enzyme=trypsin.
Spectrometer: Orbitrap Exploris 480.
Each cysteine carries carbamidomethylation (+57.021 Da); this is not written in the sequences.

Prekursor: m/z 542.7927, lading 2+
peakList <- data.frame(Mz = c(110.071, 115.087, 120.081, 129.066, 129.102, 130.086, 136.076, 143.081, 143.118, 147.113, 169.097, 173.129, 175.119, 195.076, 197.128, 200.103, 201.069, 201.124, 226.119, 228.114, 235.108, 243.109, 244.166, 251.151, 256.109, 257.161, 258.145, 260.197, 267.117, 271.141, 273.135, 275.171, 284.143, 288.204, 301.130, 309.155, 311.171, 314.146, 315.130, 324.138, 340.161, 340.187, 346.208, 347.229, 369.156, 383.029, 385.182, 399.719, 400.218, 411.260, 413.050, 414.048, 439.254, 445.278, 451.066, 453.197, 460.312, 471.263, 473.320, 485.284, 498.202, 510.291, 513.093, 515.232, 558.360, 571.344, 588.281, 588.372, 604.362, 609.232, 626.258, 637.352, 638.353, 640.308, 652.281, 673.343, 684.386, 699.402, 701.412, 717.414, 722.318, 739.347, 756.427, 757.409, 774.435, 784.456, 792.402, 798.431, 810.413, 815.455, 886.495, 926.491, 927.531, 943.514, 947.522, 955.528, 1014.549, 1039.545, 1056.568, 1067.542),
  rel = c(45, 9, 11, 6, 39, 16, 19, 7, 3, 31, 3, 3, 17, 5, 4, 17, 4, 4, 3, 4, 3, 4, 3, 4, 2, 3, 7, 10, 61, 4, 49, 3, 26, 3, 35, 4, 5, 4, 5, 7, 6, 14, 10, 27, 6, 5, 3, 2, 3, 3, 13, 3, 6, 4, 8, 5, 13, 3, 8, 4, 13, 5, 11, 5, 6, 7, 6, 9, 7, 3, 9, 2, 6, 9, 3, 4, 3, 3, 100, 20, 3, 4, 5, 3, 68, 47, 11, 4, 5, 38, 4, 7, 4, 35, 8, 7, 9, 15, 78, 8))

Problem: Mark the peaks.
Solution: 273.135 -> a2, 784.456 -> y7, 110.071 -> imm(H), 129.102 -> y1-H2O, 301.130 -> b2, 147.113 -> y1, 136.076 -> imm(Y), 130.086 -> y1-NH3, 340.187 -> internal PEL, 792.402 -> b7-H2O, 346.208 -> y3, 640.308 -> b5, 947.522 -> y8, 258.145 -> y2-NH3, 439.254 -> internal PELV, 638.353 -> internal PELVAQ, 558.360 -> y5, 510.291 -> internal PELVA, 810.413 -> b7, 445.278 -> y4, 275.171 -> y2, 257.161 -> y2-H2O

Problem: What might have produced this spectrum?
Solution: HYPELVAQK (secure, 99%)